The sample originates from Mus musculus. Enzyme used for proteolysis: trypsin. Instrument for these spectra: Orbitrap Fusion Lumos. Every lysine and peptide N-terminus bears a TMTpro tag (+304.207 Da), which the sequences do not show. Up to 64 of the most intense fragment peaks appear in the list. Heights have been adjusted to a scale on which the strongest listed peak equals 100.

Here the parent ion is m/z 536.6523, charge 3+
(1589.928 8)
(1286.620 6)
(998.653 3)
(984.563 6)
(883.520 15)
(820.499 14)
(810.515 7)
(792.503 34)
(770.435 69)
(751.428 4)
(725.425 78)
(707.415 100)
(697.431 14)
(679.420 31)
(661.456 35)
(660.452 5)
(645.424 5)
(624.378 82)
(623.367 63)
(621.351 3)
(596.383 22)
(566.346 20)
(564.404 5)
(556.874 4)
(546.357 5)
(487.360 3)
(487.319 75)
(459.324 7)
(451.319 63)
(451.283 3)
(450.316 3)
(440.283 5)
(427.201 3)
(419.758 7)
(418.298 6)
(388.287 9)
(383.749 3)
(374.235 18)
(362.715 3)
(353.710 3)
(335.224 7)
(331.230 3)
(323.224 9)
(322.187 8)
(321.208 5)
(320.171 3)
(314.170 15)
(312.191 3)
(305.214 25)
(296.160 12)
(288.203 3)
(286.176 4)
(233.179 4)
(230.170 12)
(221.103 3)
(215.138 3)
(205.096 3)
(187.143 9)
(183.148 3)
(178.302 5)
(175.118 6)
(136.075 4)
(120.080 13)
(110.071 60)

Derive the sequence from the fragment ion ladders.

Precursor: m/z 536.6523; charge: 3+; neutral mass: 1606.935 Da.

Here is the y series, read from the C-terminus and starting from water plus a proton (19.018):
y1 451.319: +432.301 = K(+304.21)
y2 566.346: +115.027 = D
y3 623.367: +57.021 = G
y4 770.435: +147.068 = F
y5 883.520: +113.085 = L/I
y6 984.563: +101.043 = T
Delta mass, final y ion to intact peptide (MH+): 623.38 = perhaps R + Y, after taking off the terminal +304.21 (order unknown)

b ions, from the N-terminus, starting at a proton (1.007):
b1 374.235: +373.228 = S(-18.01) with the terminal +304.21
b2 487.319: +113.084 = L/I
b3 624.378: +137.059 = H
b4 725.425: +101.047 = T

Match = S[-18.0106]LHTLFGDK, mass (calc.) = 1606.933 Da. Caveat: nothing in these steps tells L from I.

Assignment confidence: 90%
Explained peaks: 110.071 imm(H); 120.080 imm(F); 187.143 int TL-CO; 205.096 int FG; 215.138 int TL; 305.214 tag ion; 374.235 b1; 419.758 b5²⁺; 451.319 y1; 459.324 a2; 487.319 b2; 566.346 y2; 596.383 a3; 623.367 y3; 624.378 b3; 697.431 a4; 707.415 b4-H2O; 725.425 b4; 770.435 y4; 820.499 b5-H2O; 883.520 y5; 984.563 y6